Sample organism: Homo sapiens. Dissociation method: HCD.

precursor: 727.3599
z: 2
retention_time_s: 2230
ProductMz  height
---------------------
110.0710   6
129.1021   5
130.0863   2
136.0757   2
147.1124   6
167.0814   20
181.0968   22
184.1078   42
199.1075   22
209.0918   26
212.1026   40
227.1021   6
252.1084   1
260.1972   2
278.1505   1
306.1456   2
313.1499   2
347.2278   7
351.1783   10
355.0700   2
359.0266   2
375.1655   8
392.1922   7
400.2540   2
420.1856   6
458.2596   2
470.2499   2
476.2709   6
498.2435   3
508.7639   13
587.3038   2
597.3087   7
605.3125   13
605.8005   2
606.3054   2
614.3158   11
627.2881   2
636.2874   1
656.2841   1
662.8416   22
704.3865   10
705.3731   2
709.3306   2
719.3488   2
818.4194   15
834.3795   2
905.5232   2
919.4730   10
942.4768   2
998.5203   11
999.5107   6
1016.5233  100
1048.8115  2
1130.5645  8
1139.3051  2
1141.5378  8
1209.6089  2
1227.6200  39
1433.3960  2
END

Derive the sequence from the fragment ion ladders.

Precursor at m/z 727.3599 and 2+, hence neutral mass 1452.705 Da.

y fragments, read from the C-terminus, starting with one water and one proton (19.018):
y1 147.1124: +128.0946 = K
y2 260.1972: +113.0848 = L/I
y3 347.2278: +87.0306 = S
y4 476.2709: +129.0431 = E
y5 605.3125: +129.0416 = E
y6 704.3865: +99.0740 = V
y7 818.4194: +114.0329 = N
y8 919.4730: +101.0536 = T
y9 1016.5233: +97.0503 = P
y10 1130.5645: +114.0412 = N
y11 1227.6200: +97.0555 = P
How far from the last y ion to MH+? 226.09 = a gap that may be E + P (this step gives no order)

Together the steps give [226.09]PNPTNVEESLK, with each open stretch written as its mass. Mass does not tell L from I, so L stands for either.

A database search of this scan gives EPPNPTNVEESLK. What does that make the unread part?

226.09 Da is EP, whose residues add up to 226.095.
Its calculated mass is 1452.710 Da, and the precursor gives 1452.705.

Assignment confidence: almost certain, 99%
Interpreted peaks: 147.1124 (y1), 260.1972 (y2), 347.2278 (y3), 476.2709 (y4), 605.3125 (y5), 704.3865 (y6), 818.4194 (y7), 919.4730 (y8), 1016.5233 (y9), 508.7639 (y9^2), 1130.5645 (y10), 1227.6200 (y11), 614.3158 (y11^2), 662.8416 (y12^2), 227.1021 (b2), 129.1021 (y1-H2O), 130.0863 (y1-NH3), 458.2596 (y4-H2O), 587.3038 (y5-H2O), 998.5203 (y9-H2O), 1209.6089 (y11-H2O), 605.8005 (y11-NH3^2), 209.0918 (b2-H2O), 306.1456 (b3-H2O), 420.1856 (b4-H2O), 199.1075 (a2), 184.1078 (int. PN-CO), 212.1026 (int. PN), 313.1499 (int. NPT), 606.3054 (y11-NH3^2 M+1)